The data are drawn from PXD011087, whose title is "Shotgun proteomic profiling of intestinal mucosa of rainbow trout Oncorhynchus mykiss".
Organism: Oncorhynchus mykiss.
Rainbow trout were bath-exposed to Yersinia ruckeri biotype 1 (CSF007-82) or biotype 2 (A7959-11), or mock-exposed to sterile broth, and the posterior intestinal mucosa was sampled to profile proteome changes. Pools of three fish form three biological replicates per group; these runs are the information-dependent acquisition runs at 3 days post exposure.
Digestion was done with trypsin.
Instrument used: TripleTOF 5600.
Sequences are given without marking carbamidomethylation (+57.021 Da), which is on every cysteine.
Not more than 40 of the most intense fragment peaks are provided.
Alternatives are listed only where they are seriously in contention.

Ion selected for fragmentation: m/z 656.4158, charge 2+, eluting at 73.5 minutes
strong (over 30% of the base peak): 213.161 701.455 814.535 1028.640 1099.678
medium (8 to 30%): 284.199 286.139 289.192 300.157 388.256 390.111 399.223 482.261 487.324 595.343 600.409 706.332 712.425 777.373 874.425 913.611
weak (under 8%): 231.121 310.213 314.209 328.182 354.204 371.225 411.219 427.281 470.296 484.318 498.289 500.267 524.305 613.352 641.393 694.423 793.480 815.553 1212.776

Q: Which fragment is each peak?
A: 289.192 = y3+ +AAK | 388.256 = y4+ +V | 487.324 = y5+ +V | 600.409 = y6+ +I | 701.455 = y7+ +T | 814.535 = y8+ +L | 913.611 = y9+ +V | 1028.640 = y10+ +D | 1099.678 = y11+ +A | 1212.776 = y12+ +L | 213.161 = b2+ +VL | 284.199 = b3+ +A | 399.223 = b4+ +D | 498.289 = b5+ +V | 712.425 = b7+ +LT | 371.225 = y4-NH3+ | 470.296 = y5-NH3+ | 694.423 = b7-H2O+ | 286.139 = int(ADV) | 300.157 = int(LAD) | 314.209 = int(VLT)

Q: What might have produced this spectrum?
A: VLADVLTIVVAAK
Assignment confidence: 0.99

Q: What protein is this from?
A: Hemoglobin, beta adult 2 (LOC110538446, A0A060YEC0), residues 106 to 118.

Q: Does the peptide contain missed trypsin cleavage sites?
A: None present.

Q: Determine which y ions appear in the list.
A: y3, y4, y5, y6, y7, y8, y9, y10, y11 and y12.